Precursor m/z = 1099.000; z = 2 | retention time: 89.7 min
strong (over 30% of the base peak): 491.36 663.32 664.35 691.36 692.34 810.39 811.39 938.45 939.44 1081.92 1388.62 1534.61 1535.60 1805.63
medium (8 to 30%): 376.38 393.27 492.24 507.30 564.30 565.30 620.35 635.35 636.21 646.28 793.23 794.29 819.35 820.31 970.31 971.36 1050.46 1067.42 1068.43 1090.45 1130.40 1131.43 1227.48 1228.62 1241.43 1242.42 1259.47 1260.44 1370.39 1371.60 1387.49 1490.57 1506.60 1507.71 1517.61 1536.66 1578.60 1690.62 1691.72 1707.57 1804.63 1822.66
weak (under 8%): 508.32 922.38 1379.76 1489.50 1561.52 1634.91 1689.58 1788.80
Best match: [TMT6plex]-YNGVFQEC[Carbamidomethyl]C[Trioxidation]QAEDK[TMT6plex]
Match probability: 0.90
Modifications: a TMT 6/10/11-plex tag on the N-terminus, carbamidomethylation on C8, trioxidation on C9 and a TMT 6/10/11-plex tag on K14
Chemical formula: C86[13C]8H143N21[15N]2O33S2
Theoretical neutral mass: 2195.9869 Da
Neutral mass: 2195.985 Da
Order not shown by the fragments: none
Explained peaks:
376.38: y1
491.36: y2
620.35: y3
691.36: y4
819.35: y5
970.31: y6
1130.40: y7
1259.47: y8
1387.49: y9
1534.61: y10
1690.62: y12
393.27: b1
507.30: b2
564.30: b3
663.32: b4
810.39: b5
938.45: b6
1067.42: b7
1227.48: b8
1506.60: b10
1241.43: y8-18
1242.42: y8-17
1517.61: y10-17
646.28: b4-17
1050.46: b7-17
1489.50: b10-17
1689.58: b12-17
635.35: a4
1804.63: b13-17 or y13
492.24: y2 isotope
508.32: b2 isotope
565.30: b3 isotope
664.35: b4 isotope
692.34: y4 isotope
811.39: b5 isotope
1131.43: y7 isotope
1691.72: y12 isotope

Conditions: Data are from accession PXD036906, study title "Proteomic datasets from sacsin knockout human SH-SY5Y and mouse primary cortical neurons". The sample was obtained from Mus musculus. Digested with trypsin. Fragmentation was carried out by CID. The fragment scans are low resolution (about ±0.5 m/z).